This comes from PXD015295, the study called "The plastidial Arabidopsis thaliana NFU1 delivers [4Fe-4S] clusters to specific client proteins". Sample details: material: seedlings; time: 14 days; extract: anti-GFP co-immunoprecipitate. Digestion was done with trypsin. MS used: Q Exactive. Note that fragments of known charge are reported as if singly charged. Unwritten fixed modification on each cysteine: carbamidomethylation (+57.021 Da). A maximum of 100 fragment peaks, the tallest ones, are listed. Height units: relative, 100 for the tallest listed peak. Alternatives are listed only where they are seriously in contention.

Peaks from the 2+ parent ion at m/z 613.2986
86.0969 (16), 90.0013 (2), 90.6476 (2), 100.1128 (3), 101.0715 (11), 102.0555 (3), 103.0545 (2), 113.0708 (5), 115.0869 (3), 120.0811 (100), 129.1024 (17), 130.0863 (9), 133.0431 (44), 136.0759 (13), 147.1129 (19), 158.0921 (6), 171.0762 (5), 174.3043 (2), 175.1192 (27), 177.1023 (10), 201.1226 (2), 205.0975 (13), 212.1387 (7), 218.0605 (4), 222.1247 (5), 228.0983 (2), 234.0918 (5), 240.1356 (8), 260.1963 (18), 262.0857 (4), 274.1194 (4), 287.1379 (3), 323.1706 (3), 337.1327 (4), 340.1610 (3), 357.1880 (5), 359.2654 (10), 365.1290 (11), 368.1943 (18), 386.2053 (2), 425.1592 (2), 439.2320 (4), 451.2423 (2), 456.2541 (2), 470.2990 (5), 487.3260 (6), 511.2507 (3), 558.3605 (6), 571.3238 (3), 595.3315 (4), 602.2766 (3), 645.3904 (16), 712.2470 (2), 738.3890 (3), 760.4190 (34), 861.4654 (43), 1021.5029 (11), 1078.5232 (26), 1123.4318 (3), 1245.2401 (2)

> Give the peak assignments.
120.0811 is imm(F) | 133.0431 is imm(C(cam)) | 861.4654 is y8 | 760.4190 is y7 | 1078.5232 is y10 | 147.1129 is y1 | 260.1963 is y2 | 129.1024 is y1-H2O | 645.3904 is y6 | 86.0969 is imm(L/I) | 205.0975 is b2 | 1021.5029 is y9 | 365.1290 is b3 | 101.0715 is imm(Q) | 177.1023 is a2 | 359.2654 is y3 | 130.0863 is y1-NH3 | 487.3260 is y4 | 558.3605 is y5 | 470.2990 is y4-NH3 | 234.0918 is internal CT-CO | 337.1327 is a3 | 218.0605 is internal GC | 262.0857 is internal CT | 511.2507 is y9^2+ | 386.2053 is internal SAQV

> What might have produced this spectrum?
- FGCTDSAQVLK, 99%

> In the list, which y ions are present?
y1, y2, y3, y4, y5, y6, y7, y8, y9 and y10.

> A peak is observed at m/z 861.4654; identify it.
mz=861.4654; ion=y8; description=the last 8 residues (TDSAQVLK), charge 1+

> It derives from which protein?
Ribulose bisphosphate carboxylase small subunit 2B, chloroplastic (RBCS-2B, P10797), residues 130 to 140; the same sequence is also encoded elsewhere (other genes: 5).